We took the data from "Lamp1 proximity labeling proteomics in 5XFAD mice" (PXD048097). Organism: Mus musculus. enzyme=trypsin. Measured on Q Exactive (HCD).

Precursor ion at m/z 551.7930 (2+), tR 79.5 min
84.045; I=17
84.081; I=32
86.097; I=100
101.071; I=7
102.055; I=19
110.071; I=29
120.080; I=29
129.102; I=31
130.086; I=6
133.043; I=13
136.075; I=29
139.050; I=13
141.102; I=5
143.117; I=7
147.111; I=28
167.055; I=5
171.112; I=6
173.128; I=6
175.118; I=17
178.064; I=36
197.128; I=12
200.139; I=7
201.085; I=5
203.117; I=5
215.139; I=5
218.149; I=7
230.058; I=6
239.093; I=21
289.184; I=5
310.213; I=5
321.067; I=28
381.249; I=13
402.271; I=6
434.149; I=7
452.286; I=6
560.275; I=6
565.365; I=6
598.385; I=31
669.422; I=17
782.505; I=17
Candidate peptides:
1. C(cam)C(cam)IAPVLAAK	confident
PTMs: carbamidomethylation on C1 and carbamidomethylation on C2 | Formula: C47H83N13O13S2 | Monoisotopic mass: 1101.5675 Da | Precursor mass error: +3.6 ppm | Share of listed intensity explained: 55% | Cleavages seen: 7 of 9
What each peak is:
m/z 84.081: immonium K-NH3
m/z 86.097: immonium L/I
m/z 129.102: y1-H2O
m/z 130.086: y1-NH3
m/z 133.043: a1
m/z 147.111: y1
m/z 197.128: int(PV)
m/z 200.139: y2-H2O
m/z 218.149: y2
m/z 289.184: y3
m/z 321.067: b2
m/z 381.249: int(IAPV)
m/z 402.271: y4
m/z 434.149: b3
m/z 598.385: y6
m/z 669.422: y7
m/z 782.505: y8